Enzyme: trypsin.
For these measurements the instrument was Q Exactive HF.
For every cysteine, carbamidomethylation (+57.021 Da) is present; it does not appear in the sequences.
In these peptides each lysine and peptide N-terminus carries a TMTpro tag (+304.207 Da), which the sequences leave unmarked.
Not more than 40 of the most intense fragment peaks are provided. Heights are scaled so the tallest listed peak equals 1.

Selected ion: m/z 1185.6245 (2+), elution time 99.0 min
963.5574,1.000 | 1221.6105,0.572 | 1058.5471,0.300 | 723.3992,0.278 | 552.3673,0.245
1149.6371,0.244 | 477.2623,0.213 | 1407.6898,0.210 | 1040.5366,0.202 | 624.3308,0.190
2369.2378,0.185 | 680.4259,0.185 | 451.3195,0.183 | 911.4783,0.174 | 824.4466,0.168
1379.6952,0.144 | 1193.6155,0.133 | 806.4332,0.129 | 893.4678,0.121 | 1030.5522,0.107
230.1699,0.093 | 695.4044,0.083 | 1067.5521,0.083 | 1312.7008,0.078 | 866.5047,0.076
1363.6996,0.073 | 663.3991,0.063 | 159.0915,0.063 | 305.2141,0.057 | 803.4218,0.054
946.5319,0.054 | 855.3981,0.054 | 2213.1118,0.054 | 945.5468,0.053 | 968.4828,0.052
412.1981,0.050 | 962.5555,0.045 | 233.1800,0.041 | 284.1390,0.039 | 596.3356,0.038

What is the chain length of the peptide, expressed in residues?
Its length is 14 residues.

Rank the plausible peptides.
GDFVTSFYWPWQTK, probability 0.99

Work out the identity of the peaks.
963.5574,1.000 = y5 | 1221.6105,0.572 = b8 | 1058.5471,0.300 = b7 | 723.3992,0.278 = b4 | 552.3673,0.245 = y2
1149.6371,0.244 = y6 | 477.2623,0.213 = b2 | 1407.6898,0.210 = b9 | 1040.5366,0.202 = b7-H2O | 624.3308,0.190 = b3
2369.2378,0.185 = ? | 680.4259,0.185 = y3 | 451.3195,0.183 = y1 | 911.4783,0.174 = b6 | 824.4466,0.168 = b5
1379.6952,0.144 = a9 | 1193.6155,0.133 = a8 | 806.4332,0.129 = b5-H2O | 893.4678,0.121 = b6-H2O | 1030.5522,0.107 = a7
230.1699,0.093 = ? | 695.4044,0.083 = a4 | 1067.5521,0.083 = ? | 1312.7008,0.078 = y7 | 866.5047,0.076 = y4
1363.6996,0.073 = ? | 663.3991,0.063 = y3-NH3 | 159.0915,0.063 = Imm-W | 305.2141,0.057 = cleaved tag | 803.4218,0.054 = ?
946.5319,0.054 = y5-NH3 | 855.3981,0.054 = ? | 2213.1118,0.054 = ? | 945.5468,0.053 = y5-H2O | 968.4828,0.052 = ?
412.1981,0.050 = PWQ internal | 962.5555,0.045 = ? | 233.1800,0.041 = ? | 284.1390,0.039 = WP internal | 596.3356,0.038 = a3